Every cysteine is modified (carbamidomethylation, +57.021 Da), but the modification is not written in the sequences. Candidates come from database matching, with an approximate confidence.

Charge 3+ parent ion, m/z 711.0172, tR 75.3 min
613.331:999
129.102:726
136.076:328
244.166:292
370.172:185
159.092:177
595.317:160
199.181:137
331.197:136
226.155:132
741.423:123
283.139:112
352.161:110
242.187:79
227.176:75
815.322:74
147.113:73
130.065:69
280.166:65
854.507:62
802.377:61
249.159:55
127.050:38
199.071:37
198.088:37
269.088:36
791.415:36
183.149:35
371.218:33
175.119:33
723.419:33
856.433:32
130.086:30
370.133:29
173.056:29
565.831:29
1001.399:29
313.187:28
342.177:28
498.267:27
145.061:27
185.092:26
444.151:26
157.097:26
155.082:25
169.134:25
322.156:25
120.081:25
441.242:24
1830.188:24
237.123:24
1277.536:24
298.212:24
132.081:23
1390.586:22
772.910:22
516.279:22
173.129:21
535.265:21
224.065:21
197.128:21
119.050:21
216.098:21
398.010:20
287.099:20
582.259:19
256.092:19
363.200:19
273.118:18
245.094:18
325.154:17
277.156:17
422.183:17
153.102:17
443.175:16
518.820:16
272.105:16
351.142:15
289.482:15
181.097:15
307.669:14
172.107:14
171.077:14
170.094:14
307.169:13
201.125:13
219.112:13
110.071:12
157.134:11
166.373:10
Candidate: KPRCGVPDSGGFM(+15.99)LPTGNPK, 55% or KPRCGVPDSGGFM(+15.99)LTPGNPK, 20%
Observed mass: 2130.030 Da
Peak annotations for the first candidate: 120.081 is imm. F | 129.102 is y(1)-18 | 130.086 is y(1)-17 | 147.113 is y(1) | 226.155 is b(2) | 244.166 is y(2) | 273.118 is internal TGN | 307.169 is y(6)^2 | 370.172 is internal PTGN | 498.267 is y(5)-18 | 516.279 is y(5) | 595.317 is y(6)-18 | 613.331 is y(6)

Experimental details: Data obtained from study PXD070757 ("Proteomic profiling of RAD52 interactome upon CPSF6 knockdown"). Origin (species): Homo sapiens. Sample details: strain: HEK293T; material: cells; genotype: control shRNA; extract: anti-FLAG immunoprecipitation. The peptides result from digestion with trypsin. The spectra come from Q Exactive, and fragmentation was by HCD.